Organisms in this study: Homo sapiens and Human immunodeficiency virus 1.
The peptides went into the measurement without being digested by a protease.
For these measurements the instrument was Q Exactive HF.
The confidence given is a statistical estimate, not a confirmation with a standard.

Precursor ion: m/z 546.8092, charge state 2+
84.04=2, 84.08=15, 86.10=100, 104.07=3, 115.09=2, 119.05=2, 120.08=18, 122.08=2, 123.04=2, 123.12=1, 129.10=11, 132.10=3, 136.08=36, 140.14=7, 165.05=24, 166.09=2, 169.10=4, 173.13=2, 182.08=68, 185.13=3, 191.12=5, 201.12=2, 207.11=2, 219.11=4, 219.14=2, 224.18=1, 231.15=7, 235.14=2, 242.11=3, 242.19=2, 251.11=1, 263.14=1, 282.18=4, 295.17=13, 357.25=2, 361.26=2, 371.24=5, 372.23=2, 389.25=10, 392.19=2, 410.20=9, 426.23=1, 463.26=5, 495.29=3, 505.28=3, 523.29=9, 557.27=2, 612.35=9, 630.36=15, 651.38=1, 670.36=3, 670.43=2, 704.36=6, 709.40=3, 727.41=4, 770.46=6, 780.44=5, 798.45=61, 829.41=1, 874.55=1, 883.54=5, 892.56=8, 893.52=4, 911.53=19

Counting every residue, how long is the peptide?
The peptide is 10 residues long.

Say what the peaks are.
182.08 -> y1, 295.17 -> y2, 463.26 -> y4, 704.36 -> y7, 242.19 -> b2, 389.25 -> b3, 630.36 -> b6, 727.41 -> b7, 798.45 -> b8, 911.53 -> b9, 224.18 -> b2-H2O, 371.24 -> b3-H2O, 372.23 -> b3-NH3, 612.35 -> b6-H2O, 709.40 -> b7-H2O, 780.44 -> b8-H2O, 893.52 -> b9-H2O, 361.26 -> a3, 770.46 -> a8, 883.54 -> a9, 169.10 -> internal-PA, 185.13 -> internal-AI, 242.11 -> internal-PGS, 282.18 -> internal-PAI, 410.20 -> internal-PGSPA, 523.29 -> internal-PGSPAI, 84.08 -> immonium K-NH3, 86.10 -> immonium L/I, 120.08 -> immonium F, 136.08 -> immonium Y

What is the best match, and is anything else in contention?
- KLFPGSPAIY [0.99]